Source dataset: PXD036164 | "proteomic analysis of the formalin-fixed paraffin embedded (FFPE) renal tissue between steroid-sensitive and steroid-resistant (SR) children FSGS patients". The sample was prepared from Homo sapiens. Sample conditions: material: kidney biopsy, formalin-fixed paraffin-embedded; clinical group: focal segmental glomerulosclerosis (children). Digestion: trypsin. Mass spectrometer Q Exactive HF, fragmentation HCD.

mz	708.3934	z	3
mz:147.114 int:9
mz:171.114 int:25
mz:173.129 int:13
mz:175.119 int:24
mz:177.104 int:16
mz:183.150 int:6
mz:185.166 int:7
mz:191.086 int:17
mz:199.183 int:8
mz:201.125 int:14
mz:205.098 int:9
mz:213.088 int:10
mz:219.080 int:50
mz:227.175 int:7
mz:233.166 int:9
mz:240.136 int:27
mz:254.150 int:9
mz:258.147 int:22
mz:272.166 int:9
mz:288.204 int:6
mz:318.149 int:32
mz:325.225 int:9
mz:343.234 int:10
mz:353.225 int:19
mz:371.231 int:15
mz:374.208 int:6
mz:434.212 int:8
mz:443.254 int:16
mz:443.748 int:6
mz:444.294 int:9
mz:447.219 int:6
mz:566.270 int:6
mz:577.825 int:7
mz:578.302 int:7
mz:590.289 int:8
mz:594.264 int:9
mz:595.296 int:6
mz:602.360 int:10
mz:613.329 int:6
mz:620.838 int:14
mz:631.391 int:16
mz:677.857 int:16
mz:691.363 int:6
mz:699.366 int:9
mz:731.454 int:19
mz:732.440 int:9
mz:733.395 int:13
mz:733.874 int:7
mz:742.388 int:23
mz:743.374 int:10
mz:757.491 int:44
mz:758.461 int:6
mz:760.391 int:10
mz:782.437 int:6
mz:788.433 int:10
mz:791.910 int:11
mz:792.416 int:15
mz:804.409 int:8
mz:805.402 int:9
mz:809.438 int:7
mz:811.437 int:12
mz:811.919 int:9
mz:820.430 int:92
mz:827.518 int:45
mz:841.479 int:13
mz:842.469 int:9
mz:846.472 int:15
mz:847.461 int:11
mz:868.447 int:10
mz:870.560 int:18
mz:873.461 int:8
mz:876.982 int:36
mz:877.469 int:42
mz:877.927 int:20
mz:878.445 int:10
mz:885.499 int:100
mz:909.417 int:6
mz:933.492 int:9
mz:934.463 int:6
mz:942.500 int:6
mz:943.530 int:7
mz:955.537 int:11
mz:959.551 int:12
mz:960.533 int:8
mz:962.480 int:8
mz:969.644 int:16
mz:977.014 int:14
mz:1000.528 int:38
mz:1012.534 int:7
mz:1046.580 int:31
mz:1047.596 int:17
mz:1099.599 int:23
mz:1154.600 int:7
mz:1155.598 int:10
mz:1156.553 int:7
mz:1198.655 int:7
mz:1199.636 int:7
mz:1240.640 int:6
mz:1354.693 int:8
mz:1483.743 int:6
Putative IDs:
* VASLIGVEGGH[+57.0215]SIDSSLGVLR (75%)
Peak annotations:
b2 171.114
y1 175.119
b3-H2O 240.136
b3 258.147
y2 288.204
a4 343.234
b4-H2O 353.225
b4 371.231
y4 444.294
y11^2 620.838
y13^2 677.857
y7 731.454
y14-NH3^2 733.874
y14^2 742.388
y15^2 791.910
y15^2 13C 792.416
y16-NH3^2 811.919
y16^2 820.430
y8 846.472
y17-NH3^2 868.447
y17^2 876.982
y18^2 933.492
y9 959.551
y19^2 977.014
y20^2 1012.534
y10 1046.580
y11 1240.640
y13 1354.693
y14 1483.743